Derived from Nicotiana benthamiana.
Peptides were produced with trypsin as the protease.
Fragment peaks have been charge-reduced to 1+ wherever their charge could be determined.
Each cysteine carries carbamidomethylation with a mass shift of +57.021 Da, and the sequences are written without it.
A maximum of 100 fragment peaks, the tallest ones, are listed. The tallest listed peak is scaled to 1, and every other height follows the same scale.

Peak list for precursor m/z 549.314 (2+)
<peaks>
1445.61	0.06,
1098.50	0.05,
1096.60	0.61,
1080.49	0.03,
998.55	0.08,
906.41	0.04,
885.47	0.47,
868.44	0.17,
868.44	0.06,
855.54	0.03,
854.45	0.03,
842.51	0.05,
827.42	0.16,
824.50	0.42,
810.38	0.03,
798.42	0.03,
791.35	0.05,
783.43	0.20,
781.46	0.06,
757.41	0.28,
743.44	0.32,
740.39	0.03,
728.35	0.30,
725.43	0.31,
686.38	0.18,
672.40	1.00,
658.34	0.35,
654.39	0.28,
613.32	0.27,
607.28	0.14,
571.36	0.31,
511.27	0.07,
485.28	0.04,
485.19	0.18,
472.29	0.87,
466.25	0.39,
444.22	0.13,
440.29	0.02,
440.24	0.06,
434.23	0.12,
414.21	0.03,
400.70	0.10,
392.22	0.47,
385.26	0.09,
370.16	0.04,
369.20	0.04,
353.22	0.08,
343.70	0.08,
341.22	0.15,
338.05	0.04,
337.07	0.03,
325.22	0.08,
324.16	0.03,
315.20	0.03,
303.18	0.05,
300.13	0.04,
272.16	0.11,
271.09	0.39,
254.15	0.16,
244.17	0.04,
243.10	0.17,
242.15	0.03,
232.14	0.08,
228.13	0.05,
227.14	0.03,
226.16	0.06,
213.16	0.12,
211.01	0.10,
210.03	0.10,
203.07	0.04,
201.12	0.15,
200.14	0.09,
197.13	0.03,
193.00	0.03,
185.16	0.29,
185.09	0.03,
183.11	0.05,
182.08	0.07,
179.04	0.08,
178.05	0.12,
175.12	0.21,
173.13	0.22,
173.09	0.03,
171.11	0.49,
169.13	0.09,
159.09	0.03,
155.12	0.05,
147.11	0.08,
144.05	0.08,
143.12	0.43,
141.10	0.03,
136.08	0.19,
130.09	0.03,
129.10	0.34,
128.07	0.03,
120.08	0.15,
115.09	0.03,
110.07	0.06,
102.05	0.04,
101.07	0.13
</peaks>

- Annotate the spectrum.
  {"y1": 175.12, "y3": 303.18, "y4": 440.24, "y5": 511.27, "y6": 658.34, "y7": 757.41, "y8": 885.47, "y9": 998.55, "b2": 213.16, "b3": 341.22, "b4": 440.29, "y8-NH3": 868.44, "a2": 185.16, "immonium Q": 101.07, "immonium H": 110.07, "immonium F": 120.08}

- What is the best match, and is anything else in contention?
  VIQVFAHGAR
Reliability: firm
Other contenders: n/a

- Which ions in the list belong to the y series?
  y1, y3, y4, y5, y6, y7, y8 and y9.

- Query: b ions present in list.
  b2, b3 and b4.

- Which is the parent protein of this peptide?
  Cleavage and polyadenylation specificity factor subunit 1 isoform X1 (LOC104244385, A0A1U7Y4P0, Nicotiana sylvestris), residues 302 to 311; the same sequence is also encoded elsewhere (other genes: 2).

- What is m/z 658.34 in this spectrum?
  The ion y6 gives the peak at m/z 658.34; it corresponds to the last 6 residues (FAHGAR), charge 1+.